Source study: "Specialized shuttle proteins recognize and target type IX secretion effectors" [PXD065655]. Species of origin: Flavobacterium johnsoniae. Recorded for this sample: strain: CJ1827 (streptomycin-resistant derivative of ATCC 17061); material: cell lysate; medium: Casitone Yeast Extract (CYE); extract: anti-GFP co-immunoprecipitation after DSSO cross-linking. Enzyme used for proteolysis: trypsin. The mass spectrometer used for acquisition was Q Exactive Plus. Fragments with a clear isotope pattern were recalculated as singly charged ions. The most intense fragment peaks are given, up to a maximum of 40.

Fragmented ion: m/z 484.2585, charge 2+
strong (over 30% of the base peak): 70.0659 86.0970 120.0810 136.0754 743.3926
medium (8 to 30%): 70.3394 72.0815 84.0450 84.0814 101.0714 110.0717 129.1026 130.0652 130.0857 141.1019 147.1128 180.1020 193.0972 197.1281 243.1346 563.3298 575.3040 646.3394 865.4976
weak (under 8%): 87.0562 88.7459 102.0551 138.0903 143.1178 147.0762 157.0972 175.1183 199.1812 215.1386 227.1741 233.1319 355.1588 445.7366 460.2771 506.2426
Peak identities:
mz,ion
70.0659,immonium P
84.0450,a1
84.0814,immonium K-NH3
86.0970,immonium L/I
101.0714,immonium Q
102.0551,immonium E
129.1026,y1-H2O
130.0857,y1-NH3
147.1128,y1
197.1281,a2
215.1386,int(IE-CO)
243.1346,int(IE)
355.1588,int(PADA)
460.2771,y4
575.3040,y5
646.3394,y6
743.3926,y7
Plausible peptides:
1. (pyro)-QLPADAIEK [almost certain, 99%]
Modified residues: cyclisation to pyroglutamate on the N-terminus
Bonds covered: 5 of 8
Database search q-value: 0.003
Observed mass: 966.502 Da
Order taken from the database: Q1-L2, A6-E8